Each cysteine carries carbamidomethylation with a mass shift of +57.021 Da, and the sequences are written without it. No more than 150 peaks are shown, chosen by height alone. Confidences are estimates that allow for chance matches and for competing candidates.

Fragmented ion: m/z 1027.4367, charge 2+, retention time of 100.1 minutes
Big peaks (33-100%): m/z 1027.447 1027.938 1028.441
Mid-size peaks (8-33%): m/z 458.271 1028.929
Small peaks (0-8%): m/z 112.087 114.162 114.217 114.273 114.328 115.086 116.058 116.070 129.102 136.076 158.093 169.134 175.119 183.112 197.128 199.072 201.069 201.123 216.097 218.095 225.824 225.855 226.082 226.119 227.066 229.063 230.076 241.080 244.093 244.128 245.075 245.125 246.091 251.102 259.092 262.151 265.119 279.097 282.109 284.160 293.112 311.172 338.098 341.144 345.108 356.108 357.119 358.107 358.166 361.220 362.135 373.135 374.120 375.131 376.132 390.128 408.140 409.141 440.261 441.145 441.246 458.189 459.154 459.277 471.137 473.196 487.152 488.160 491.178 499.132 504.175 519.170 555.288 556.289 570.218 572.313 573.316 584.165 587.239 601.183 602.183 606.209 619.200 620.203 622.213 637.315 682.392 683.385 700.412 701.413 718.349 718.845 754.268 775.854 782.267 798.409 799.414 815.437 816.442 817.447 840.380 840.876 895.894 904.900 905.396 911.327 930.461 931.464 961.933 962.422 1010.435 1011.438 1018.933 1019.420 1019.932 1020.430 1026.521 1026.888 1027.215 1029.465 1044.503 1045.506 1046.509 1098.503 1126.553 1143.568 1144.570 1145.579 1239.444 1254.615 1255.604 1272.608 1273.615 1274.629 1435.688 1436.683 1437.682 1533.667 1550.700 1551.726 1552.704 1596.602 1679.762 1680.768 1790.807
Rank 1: MNEEDYEVNDDKNPVSR (almost certain)
Modified residues: none | Molecular formula: C83H128N24O35S | Monoisotopic mass: 2052.8695 Da | Cleavages seen: 16 of 16 | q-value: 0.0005 | From protein: SWI/SNF complex subunit SMARCC2 (SMARCC2, Q8TAQ2) | Position in protein: 252-268 | Protein's organism: Homo sapiens | Observed mass: 2052.859 Da | Specificity: one end was not made by the enzyme
Labelled peaks: 175.119 y1; 262.151 y2; 361.220 y3; 458.271 y4; 572.313 y5; 700.412 y6; 815.437 y7; 930.461 y8; 1044.503 y9; 1143.568 y10; 1272.608 y11; 1435.688 y12; 718.349 y12(2+); 1550.700 y13; 775.854 y13(2+); 1679.762 y14; 840.380 y14(2+); 904.900 y15(2+); 961.933 y16(2+); 246.091 b2; 375.131 b3; 504.175 b4; 619.200 b5; 782.267 b6; 911.327 b7; 1239.444 b10; 1596.602 b13; 158.093 y1-17; 245.125 y2-17; 440.261 y4-18; 441.246 y4-17; 555.288 y5-17; 682.392 y6-18; 683.385 y6-17; 798.409 y7-17; 1126.553 y10-17; 1254.615 y11-18; 1255.604 y11-17; 1533.667 y13-17; 1790.807 y15-18; 895.894 y15-18(2+); 229.063 b2-17; 357.119 b3-18; 358.107 b3-17; 487.152 b4-17; 601.183 b5-18; 602.183 b5-17; 218.095 a2; 754.268 a6; 1018.933 prec-17(2+); 1027.447 prec(2+); 169.134 internal PV-28; 197.128 internal PV; 216.097 internal NE-28; 226.082 internal NE-18; 227.066 internal ED-18; 230.076 internal ND; 241.080 internal EE-18; 244.093 internal NE; 244.128 internal DK; 245.075 internal ED; 251.102 internal DY-28; 259.092 internal EE; 265.119 internal YE-28; 279.097 internal DY; 284.160 internal PVS; 293.112 internal YE; 311.172 internal NPV; 356.108 internal EED-18; 373.135 internal NEE; 374.120 internal EED; 390.128 internal EDY-18; 408.140 internal EDY; 458.189 internal EVND; 473.196 internal NDDK; 488.160 internal NEED; 112.087 imm(R-17); 136.076 imm(Y); 376.132 b3 M+1; 409.141 internal EDY M+1; 459.277 y4 M+1; 556.289 y5-17 M+1; 573.316 y5 M+1; 620.203 b5 M+1; 701.413 y6 M+1; 718.845 y12(2+) M+1; 799.414 y7-17 M+1; 816.442 y7 M+1; 817.447 y7 M+2; 840.876 y14(2+) M+1; 905.396 y15(2+) M+1; 931.464 y8 M+1; 1045.506 y9 M+1; 1046.509 y9 M+2; 1144.570 y10 M+1; 1145.579 y10 M+2; 1273.615 y11 M+1; 1274.629 y11 M+2; 1436.683 y12 M+1; 1437.682 y12 M+2; 1680.768 y14 M+1

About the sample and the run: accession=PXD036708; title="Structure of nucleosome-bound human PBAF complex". The sample was sourced from Homo sapiens. Enzyme used for proteolysis: trypsin. Acquired on Q Exactive with HCD.